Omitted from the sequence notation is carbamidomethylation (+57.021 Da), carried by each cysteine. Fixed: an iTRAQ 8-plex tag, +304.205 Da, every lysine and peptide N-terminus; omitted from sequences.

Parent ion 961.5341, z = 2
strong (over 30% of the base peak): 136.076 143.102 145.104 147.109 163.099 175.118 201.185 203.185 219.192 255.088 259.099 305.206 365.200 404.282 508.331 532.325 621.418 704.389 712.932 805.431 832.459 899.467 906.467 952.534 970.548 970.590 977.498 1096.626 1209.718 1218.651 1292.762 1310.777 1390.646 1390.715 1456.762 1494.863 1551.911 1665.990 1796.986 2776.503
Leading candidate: VQGDQLATGIMESLR (confidence 99%)
Modified residues: only the fixed ones; Monoisotopic mass: 1921.0246 Da; Bond coverage: 8 of 14; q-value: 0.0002; Protein's organism: Arachis hypogaea; Observed mass: 1921.054 Da; Order not fixed by the main ion series: G3-D4, G9-L14
Peak labels:
ion	m/z
y1	175.118
b1	404.282
b4	704.389
y7	805.431
b5	832.459
y8	906.467
y9	977.498
y11	1218.651
y13	1390.715

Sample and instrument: Taxon: Arachis hypogaea. Protease: trypsin. Instrument for these spectra: TripleTOF 5600.